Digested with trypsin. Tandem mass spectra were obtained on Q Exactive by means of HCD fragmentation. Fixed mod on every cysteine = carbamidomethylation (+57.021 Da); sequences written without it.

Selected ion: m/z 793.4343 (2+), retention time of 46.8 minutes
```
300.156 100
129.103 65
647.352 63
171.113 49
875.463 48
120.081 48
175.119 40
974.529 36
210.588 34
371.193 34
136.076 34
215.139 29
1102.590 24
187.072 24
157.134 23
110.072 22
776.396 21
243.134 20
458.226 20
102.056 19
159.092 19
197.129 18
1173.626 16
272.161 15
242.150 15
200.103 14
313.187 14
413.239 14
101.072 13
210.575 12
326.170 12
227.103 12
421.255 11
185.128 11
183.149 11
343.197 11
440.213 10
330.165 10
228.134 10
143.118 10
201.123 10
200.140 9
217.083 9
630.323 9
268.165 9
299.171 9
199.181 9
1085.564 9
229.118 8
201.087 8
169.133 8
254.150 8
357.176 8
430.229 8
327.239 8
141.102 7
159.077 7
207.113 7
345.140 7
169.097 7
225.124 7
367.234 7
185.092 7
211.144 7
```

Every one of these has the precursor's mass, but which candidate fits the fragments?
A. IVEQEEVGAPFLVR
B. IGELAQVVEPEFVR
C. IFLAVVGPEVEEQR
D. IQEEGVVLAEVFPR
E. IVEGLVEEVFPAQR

B, IGELAQVVEPEFVR. b and y ions that find a matching peak: 1 for A, 11 for B, 1 for C, 4 for D and 1 for E.

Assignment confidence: 99%
Ion assignments: {"Q immonium": 101.07, "E immonium": 102.06, "F immonium": 120.08, "a2": 143.12, "internal-LA-CO": 157.13, "internal-GE-CO": 159.08, "b2": 171.11, "y1": 175.12, "internal-LA": 185.13, "internal-GE": 187.07, "internal-AQ": 200.10, "internal-QV-CO": 200.14, "internal-VE-CO": 201.12, "internal-EL-CO": 215.14, "internal-EL-H2O": 225.12, "internal-EP": 227.10, "internal-QV": 228.13, "internal-VE": 229.12, "internal-EL": 243.13, "a3": 272.16, "internal-AQV": 299.17, "b3": 300.16, "internal-LAQ": 313.19, "internal-VEP": 326.17, "internal-GELA": 371.19, "b4": 413.24, "y3": 421.26, "y5-NH3": 630.32, "y5": 647.35, "y6": 776.40, "y7": 875.46, "y8": 974.53, "y9-NH3": 1085.56, "y9": 1102.59, "y10": 1173.63}